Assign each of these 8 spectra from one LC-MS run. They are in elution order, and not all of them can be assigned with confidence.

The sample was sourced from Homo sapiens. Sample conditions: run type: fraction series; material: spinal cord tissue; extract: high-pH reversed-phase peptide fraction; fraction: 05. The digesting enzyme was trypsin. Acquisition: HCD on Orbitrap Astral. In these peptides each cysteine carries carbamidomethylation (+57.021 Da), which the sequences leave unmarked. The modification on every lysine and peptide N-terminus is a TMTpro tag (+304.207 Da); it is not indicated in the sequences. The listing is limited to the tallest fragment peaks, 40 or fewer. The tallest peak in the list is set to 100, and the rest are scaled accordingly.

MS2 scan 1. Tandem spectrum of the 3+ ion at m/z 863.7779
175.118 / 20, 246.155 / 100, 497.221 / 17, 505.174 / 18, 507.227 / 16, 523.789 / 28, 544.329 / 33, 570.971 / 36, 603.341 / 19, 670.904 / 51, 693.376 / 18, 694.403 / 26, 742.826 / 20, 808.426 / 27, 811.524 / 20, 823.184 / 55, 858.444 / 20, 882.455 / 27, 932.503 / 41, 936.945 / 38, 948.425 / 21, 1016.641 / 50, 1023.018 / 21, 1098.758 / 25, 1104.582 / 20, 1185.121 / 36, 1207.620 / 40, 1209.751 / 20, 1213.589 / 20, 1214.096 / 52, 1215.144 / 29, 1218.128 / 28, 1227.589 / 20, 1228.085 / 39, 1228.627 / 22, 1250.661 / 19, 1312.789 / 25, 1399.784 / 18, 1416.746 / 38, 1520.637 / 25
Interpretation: LQGLRPVGSGAYGSVCSAYDAR selected as M+1 (tentative)
Peak assignments:
175.118  y1
246.155  y2
507.227  y4-NH3
670.904  b11++
936.945  y18++
1207.620  b21++
1520.637  y15

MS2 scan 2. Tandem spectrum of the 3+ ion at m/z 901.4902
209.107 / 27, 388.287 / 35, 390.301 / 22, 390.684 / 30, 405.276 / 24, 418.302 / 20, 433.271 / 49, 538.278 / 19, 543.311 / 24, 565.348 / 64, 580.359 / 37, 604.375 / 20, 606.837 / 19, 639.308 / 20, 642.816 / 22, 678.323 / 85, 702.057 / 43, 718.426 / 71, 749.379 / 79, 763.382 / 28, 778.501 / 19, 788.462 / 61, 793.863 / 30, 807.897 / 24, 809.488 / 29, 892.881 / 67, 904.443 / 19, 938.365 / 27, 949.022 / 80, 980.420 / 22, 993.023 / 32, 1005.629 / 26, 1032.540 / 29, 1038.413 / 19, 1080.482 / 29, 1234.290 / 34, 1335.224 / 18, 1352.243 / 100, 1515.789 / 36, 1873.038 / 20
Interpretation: LWNPGCDHAGIATQVVVEK (confident)
Peak assignments:
390.301  a1
418.302  b1
580.359  y2
604.375  b2
642.816  b8++
678.323  b9++
718.426  b3
763.382  b11++
778.501  y4
904.443  b14-H2O++
993.023  y16++
1005.629  y6
1032.540  b6

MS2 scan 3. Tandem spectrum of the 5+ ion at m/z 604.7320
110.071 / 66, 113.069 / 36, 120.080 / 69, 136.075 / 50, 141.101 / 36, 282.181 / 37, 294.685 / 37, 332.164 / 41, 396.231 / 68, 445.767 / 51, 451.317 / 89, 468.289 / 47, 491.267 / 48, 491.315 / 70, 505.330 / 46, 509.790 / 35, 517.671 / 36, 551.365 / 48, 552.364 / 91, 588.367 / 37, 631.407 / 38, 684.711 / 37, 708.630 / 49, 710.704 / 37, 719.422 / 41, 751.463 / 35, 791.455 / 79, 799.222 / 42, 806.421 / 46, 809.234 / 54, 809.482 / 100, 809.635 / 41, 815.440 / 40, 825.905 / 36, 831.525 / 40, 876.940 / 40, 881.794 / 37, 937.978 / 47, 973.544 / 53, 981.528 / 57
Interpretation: TVTNAVVTVPAYFN(+0.98)DSQRQATK (tentative); alternatively TVTNAVVTVPAYFNDSQ(+0.98)RQATK (doubtful)
Peak assignments, taking the likeliest candidate:
120.080  immonium F
136.075  immonium Y
445.767  y5-NH3++
451.317  y1
505.330  b2
552.364  y2
588.367  b3-H2O
710.704  y16+++
751.463  y4
791.455  b5

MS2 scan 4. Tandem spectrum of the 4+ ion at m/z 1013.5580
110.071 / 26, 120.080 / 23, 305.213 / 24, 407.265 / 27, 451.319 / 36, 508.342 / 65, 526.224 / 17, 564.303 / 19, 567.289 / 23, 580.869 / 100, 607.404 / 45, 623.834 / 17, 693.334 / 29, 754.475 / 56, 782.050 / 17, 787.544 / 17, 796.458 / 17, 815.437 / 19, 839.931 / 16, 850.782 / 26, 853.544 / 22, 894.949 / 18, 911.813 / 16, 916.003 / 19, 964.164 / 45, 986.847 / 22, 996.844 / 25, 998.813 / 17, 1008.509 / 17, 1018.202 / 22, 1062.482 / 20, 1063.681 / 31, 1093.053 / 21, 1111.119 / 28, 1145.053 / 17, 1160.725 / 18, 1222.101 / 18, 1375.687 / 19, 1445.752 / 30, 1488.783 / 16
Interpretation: GSDEPPVFLEIHYKGSPNANEPPLVFVGK selected as M+1 (fairly confident)
Peak assignments:
110.071  immonium H
120.080  immonium F
305.213  whole tag
407.265  PPLV internal
451.319  y1
508.342  y2
526.224  PNANE internal
564.303  b3
580.869  y8++
607.404  y3
693.334  b4
754.475  y4
853.544  y5
894.949  b13++
964.164  b21+++
1063.681  y7
1111.119  b14++
1160.725  y8
1375.687  b10
1445.752  b21++
1488.783  b11

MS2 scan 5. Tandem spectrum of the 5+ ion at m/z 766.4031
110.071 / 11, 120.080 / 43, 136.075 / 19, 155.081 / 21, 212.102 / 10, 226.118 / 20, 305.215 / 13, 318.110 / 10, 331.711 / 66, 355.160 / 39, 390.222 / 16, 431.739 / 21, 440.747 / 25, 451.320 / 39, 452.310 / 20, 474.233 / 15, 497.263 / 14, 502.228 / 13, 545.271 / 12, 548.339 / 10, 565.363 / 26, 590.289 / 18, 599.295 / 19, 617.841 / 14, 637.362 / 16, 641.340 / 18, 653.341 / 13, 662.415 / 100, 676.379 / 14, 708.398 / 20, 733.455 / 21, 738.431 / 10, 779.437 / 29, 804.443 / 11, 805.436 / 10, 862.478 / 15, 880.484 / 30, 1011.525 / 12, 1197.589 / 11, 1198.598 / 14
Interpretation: FGQAATMEGIGAIGGTPPAFN(+0.98)RAAPGAEFAPNK selected as M+2 (fairly confident)
Peak assignments:
120.080  immonium F
155.081  PG internal
212.102  PN internal
226.118  APG internal
305.215  whole tag
318.110  MEG internal
331.711  y3++
355.160  PGAE internal
451.320  y1
502.228  PGAEF internal
548.339  y2-NH3
565.363  y2
617.841  y9++
637.362  b3
662.415  y3
708.398  b4
733.455  y4
779.437  b5
862.478  b6-H2O
880.484  b6
1011.525  b7
1197.589  b9
1198.598  b9 13C

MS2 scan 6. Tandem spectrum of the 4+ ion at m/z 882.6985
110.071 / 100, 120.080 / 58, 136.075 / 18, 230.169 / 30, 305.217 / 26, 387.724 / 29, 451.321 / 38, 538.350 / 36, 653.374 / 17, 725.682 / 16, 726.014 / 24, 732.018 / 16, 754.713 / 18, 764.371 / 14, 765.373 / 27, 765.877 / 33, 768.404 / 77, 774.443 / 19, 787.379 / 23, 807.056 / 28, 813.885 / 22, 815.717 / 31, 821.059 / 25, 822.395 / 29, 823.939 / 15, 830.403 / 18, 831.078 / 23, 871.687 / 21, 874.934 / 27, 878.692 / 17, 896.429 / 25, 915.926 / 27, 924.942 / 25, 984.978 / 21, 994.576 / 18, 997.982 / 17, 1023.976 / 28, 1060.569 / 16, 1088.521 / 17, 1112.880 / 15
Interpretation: TRPDGN(+0.98)CFYRAFGFSHLEALLDDSK selected as M+2 (fairly confident)
Peak assignments:
110.071  immonium H
120.080  immonium F
136.075  immonium Y
305.217  whole tag
387.724  b4++
451.321  y1
538.350  y2
653.374  y3
768.404  y4
774.443  b4
813.885  b11-NH3++
821.059  b18+++
822.395  b11++
915.926  b13-NH3++
994.576  y6
997.982  b14++
1088.521  b7-H2O

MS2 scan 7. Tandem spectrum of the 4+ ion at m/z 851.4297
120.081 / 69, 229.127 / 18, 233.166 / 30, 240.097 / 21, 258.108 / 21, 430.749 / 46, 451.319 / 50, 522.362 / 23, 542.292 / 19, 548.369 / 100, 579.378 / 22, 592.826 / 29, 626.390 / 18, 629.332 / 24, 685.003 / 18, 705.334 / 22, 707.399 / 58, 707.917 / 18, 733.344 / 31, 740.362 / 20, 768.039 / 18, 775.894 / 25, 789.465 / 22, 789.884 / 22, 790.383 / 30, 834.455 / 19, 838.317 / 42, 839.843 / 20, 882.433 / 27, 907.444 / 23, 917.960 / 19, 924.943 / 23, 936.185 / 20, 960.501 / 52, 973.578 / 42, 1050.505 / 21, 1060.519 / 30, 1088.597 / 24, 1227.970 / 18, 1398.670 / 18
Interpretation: AIHYALN(+0.98)CCGLAGGVEQFISDICPK (fairly confident)
Peak assignments:
120.081  immonium F
240.097  EQ-H2O internal
258.108  EQ internal
430.749  b5++
451.319  y1
548.369  y2
626.390  b3
733.344  b10++
789.465  b4
789.884  b11++
790.383  b11++ 13C
882.433  b14++
960.501  y15-H2O++
973.578  b6
1060.519  b17++
1088.597  b7

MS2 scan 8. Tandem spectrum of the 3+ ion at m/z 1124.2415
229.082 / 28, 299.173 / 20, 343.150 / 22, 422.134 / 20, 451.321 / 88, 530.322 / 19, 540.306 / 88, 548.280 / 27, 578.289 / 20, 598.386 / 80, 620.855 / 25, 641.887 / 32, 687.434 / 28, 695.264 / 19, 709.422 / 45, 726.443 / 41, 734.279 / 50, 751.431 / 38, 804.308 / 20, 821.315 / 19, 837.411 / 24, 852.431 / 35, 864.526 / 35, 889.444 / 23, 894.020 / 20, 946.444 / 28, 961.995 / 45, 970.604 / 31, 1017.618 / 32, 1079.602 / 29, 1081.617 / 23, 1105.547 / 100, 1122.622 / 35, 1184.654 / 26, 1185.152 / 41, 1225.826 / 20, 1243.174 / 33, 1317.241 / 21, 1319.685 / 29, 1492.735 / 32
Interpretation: VSM(+15.99)ILQSPAFCEELESMIQEQFK selected as M+2 (fairly confident)
Peak assignments:
451.321  y1
540.306  y6-NH3++
598.386  y2
687.434  b4-CH4SO
709.422  y3-NH3
726.443  y3
734.279  PAFCEE internal
751.431  b4
864.526  b5
1079.602  b7